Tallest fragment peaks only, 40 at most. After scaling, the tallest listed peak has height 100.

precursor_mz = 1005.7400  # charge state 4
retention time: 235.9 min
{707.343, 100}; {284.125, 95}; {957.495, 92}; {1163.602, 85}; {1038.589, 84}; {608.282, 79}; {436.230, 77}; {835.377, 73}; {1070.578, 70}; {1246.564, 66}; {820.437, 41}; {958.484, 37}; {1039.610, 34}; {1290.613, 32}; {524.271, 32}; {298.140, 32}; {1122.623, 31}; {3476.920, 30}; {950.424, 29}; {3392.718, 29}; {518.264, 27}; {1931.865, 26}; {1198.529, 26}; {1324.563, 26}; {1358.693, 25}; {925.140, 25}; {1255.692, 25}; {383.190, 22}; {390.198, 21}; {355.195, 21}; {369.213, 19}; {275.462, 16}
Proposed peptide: FLEWMQNPEAPPPPEPTWEEQQTSVLHLVGDNFR picked at isotope +1
Probability correct: 75%
Alternatives: FLEWMQNPEAPPPPEPTWEEQQ(deam)TSVLHLVGDNFR [5%]; FLEWMQNPEAPPPPEPTWEEQ(deam)QTSVLHLVGDNFR [5%]
Protein: Protein disulfide-isomerase A5 (PDIA5, Q14554)
Identified fragments for the leading candidate:
| m/z | ion |
|---|---|
| 298.140 | internal-PEA |
| 390.198 | b3 |
| 436.230 | y3 |
| 518.264 | internal-PPPPE |
| 608.282 | y5 |
| 707.343 | y6 |
| 820.437 | y7 |
| 835.377 | b6 |
| 925.140 | y24(3+) |
| 957.495 | y8 |
| 1070.578 | y9 |
| 1246.564 | b10 |

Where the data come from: Material from Homo sapiens was analysed. Recorded for this sample: material: colon mucosa biopsy (sigmoid); clinical group: healthy control; method: nanoLC C18, Q Exactive Plus, positive DDA, label-free. Cleaved with trypsin. Fragmentation = HCD.